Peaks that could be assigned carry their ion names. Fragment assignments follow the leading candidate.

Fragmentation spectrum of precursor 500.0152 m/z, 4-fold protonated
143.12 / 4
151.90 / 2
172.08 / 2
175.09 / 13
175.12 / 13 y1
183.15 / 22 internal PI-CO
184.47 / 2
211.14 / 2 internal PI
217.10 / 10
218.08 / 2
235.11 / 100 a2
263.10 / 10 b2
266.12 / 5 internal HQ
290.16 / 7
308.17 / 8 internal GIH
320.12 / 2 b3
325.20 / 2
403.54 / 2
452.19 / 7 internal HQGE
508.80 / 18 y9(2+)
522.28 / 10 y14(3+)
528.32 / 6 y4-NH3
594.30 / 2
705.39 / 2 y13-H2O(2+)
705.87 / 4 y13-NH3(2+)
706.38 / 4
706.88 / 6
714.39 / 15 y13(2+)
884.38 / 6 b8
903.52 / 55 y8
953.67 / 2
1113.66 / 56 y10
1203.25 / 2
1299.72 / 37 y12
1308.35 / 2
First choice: DFGIHQGEPIGAMVTLRR
ID confidence: 99%
PTMs: none
Precursor mass error: +0.2 ppm
Explained intensity: 86%
Backbone bonds with an ion: 9 of 17
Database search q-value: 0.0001
Protein match: Large ribosomal subunit protein uL5 (rpl5p, A0A060HM94)
Residues: 52-69
Stretches of unproven order: D1-F2, G7-E8, G11-R17

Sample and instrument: Species sampled: Nitrososphaera viennensis EN76. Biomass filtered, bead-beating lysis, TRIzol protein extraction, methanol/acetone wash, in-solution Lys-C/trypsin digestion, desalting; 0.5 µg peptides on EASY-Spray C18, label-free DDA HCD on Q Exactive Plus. Conditions of this sample: strain: EN76; material: cells; treatment: copper limitation (TETA chelator); time: 13 days; extract: TRIzol protein extract. Protein digestion was performed with trypsin. Mass spectrometer used: Q Exactive Plus. Charge deconvolution was applied to those fragments whose charge was readable.